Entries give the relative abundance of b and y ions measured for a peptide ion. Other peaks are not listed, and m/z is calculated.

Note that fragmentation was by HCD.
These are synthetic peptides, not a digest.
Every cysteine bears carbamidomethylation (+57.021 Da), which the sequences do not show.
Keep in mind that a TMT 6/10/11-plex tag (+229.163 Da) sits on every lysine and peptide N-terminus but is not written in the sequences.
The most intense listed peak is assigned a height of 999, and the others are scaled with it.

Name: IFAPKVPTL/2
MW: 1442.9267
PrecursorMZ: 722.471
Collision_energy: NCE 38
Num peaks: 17
233.150 50 y2
330.202 170 y3
343.254 609 b1
429.271 30 y4
442.294 10 y6 2+
490.323 450 b2
508.339 649 b5 2+
557.873 999 b6 2+
561.360 549 b3
606.399 10 b7 2+
656.923 180 b8 2+
658.413 10 b4
883.581 460 y6
954.619 120 y7
1015.670 60 b5
1101.687 180 y8
1114.739 50 b6

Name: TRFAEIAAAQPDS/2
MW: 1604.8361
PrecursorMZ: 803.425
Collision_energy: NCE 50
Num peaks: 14
106.050 219 y1
221.077 531 y2
318.130 531 y3
331.218 468 b1
474.279 780 b6 2+
487.319 406 b2
509.798 687 b7 2+
545.316 125 b8 2+
634.387 94 b3
705.424 156 b4
834.467 999 b5
947.551 250 b6
1018.588 219 b7
1089.625 94 b8

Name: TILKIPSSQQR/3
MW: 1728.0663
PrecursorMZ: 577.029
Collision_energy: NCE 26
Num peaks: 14
175.119 180 y1
331.218 80 b1
444.302 60 b2
457.826 290 b4 2+
514.368 999 b5 2+
586.851 40 y8 2+
606.410 50 b7 2+
643.393 80 y9 2+
649.926 60 b8 2+
699.935 170 y10 2+
702.353 529 y6
713.955 190 b9 2+
777.985 340 b10 2+
815.437 50 y7

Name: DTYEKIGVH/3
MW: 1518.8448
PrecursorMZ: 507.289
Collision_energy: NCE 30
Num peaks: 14
156.077 799 y1
255.145 60 y2
312.167 90 y3
345.197 30 b1
391.758 20 y5 2+
425.251 40 y4
446.245 30 b2
548.308 290 b5 2+
588.335 20 y8 2+
604.850 170 b6 2+
609.308 20 b3
633.361 779 b7 2+
682.895 999 b8 2+
738.351 20 b4

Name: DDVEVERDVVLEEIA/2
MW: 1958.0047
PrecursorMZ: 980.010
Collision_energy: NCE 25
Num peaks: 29
203.139 20 y2
345.197 80 b1
460.224 160 b2
461.224 30 y4
559.292 20 b3
574.308 20 y5
594.291 90 b8 2+
643.825 20 b9 2+
688.335 40 b4
693.359 70 b10 2+
749.901 100 b11 2+
750.401 50 y13 2+
772.445 20 y7
787.404 20 b5
814.422 250 b12 2+
878.944 649 b13 2+
887.472 30 y8
916.446 40 b6
935.486 999 b14 2+
1043.573 30 y9
1172.616 10 y10
1187.574 20 b8
1271.684 20 y11
1286.643 20 b9
1385.711 20 b10
1498.795 20 b11
1499.795 70 y13
1614.822 20 y14
1627.838 10 b12

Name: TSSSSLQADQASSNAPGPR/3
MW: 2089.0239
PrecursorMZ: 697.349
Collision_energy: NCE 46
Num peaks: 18
175.119 380 y1
272.172 80 y2
329.193 80 y3
331.218 170 b1
418.250 150 b2
426.246 400 y4
497.283 160 y5
505.282 240 b3
592.314 400 b4
611.326 90 y6
679.346 999 b5
698.358 70 y7
785.390 390 y8
792.430 210 b6
856.427 170 y9
920.489 140 b7
984.486 90 y10
1170.550 60 y12

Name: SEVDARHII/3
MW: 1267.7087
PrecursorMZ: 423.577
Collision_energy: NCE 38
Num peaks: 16
132.102 100 y1
245.186 50 y2
305.195 80 y5 2+
317.202 120 b1
382.245 10 y3
444.243 999 b6 2+
446.245 480 b2
512.772 290 b7 2+
538.346 20 y4
545.313 100 b3
569.314 30 b8 2+
609.383 70 y5
660.340 589 b4
724.410 80 y6
731.377 120 b5
887.478 70 b6

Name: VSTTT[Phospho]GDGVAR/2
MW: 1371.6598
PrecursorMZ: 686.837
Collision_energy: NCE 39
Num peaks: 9
175.119 450 y1
246.156 50 y2
329.239 320 b1
345.224 20 y3
402.246 999 y4
416.271 130 b2
517.318 90 b3
574.294 200 y6
618.366 60 b4

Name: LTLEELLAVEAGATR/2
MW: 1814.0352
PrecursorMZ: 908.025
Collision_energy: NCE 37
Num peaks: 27
175.119 480 y1
276.167 70 y2
343.254 999 b1
347.204 50 y3
404.225 130 y4
444.302 669 b2
475.262 799 y5
557.386 320 b3
604.305 160 y6
686.429 529 b4
703.373 210 y7
774.410 410 y8
815.471 909 b5
887.495 410 y9
928.555 839 b6
1000.579 470 y10
1041.639 529 b7
1112.676 539 b8
1129.621 500 y11
1211.745 180 b9
1258.664 470 y12
1340.787 130 b10
1371.748 400 y13
1411.825 30 b11
1468.846 30 b12
1472.796 839 y14
1539.883 10 b13

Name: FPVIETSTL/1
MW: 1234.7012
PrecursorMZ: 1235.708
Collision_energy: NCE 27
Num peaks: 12
377.239 999 b1
421.229 10 y4
474.291 80 b2
550.272 30 y5
573.360 599 b3
663.356 40 y6
686.444 729 b4
815.486 849 b5
859.477 549 y8
916.534 490 b6
1003.566 410 b7
1104.614 330 b8

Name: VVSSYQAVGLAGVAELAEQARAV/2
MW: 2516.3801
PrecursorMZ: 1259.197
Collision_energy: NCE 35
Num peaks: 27
329.239 969 b1
345.224 91 y3
416.262 91 y4
428.307 726 b2
515.339 394 b3
544.320 333 y5
602.371 363 b4
744.400 121 y7
765.434 333 b5
857.484 333 y8
893.493 787 b6
964.530 999 b7
986.527 121 y9
1057.564 212 y10
1063.599 605 b8
1120.620 242 b9
1156.632 91 y11
1165.139 91 b21 2+
1213.654 272 y12
1233.704 182 b10
1284.691 424 y13
1304.741 242 b11
1361.763 121 b12
1397.775 151 y14
1454.796 757 y15
1553.865 272 y16
1624.902 212 y17

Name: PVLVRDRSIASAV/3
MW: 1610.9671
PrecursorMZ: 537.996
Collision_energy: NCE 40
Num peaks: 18
118.086 999 y1
189.123 714 y2
276.155 71 y3
397.776 143 b5 2+
426.291 571 b2
455.290 500 b6 2+
460.277 71 y5
533.340 143 b7 2+
539.375 500 b3
576.856 71 b8 2+
593.849 71 y11 2+
633.398 143 b9 2+
638.444 143 b4
643.383 143 y12 2+
668.917 143 b10 2+
703.410 714 y7
712.433 214 b11 2+
818.437 214 y8

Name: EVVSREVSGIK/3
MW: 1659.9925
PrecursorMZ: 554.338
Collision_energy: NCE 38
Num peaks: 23
245.184 20 y2 2+
317.210 30 y4 2+
359.213 360 b1
376.276 849 y1
400.745 450 b5 2+
458.281 370 b2
465.266 310 b6 2+
489.360 210 y2
509.316 50 y7 2+
514.801 90 b7 2+
546.381 649 y3
552.832 80 y8 2+
557.350 599 b3
586.827 150 b9 2+
602.367 130 y9 2+
633.413 999 y4
643.369 170 b10 2+
644.382 190 b4
651.901 460 y10 2+
732.482 250 y5
861.524 180 y6
1028.594 20 b7
1285.731 30 b10